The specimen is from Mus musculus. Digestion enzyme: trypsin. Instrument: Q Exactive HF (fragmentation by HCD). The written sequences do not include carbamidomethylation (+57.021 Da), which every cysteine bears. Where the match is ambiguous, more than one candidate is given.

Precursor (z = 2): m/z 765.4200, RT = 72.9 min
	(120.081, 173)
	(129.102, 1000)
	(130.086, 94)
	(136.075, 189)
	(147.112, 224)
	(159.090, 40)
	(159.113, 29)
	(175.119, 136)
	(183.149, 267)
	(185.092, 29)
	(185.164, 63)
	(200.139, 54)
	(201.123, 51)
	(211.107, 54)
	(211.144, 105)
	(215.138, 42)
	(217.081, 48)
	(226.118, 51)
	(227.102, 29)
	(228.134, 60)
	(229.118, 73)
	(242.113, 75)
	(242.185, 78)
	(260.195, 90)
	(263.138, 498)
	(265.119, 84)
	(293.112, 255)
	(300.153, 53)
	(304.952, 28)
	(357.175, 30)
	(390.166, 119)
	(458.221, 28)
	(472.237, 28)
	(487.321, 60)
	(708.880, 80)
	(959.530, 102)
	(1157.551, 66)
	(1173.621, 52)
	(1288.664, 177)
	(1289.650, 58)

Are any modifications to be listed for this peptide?
Yes. The peptide carries the following: deamidation on N3.

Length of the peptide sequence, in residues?
Peptide length = 13 residues.

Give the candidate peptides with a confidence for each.
IKN[Deamidated]DVTELENLIK
Confidence in the match: 99%

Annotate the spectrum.
y1-H2O 129.102, y1 147.112, y11 1288.664, y8 959.530, y1-NH3 130.086, y2 260.195, y12++ 708.880, b2 242.185, b10 1157.551, y4 487.321, y10 1173.621, internal LEN 357.175, internal KN[Deamidated]DV 458.221, b4 472.237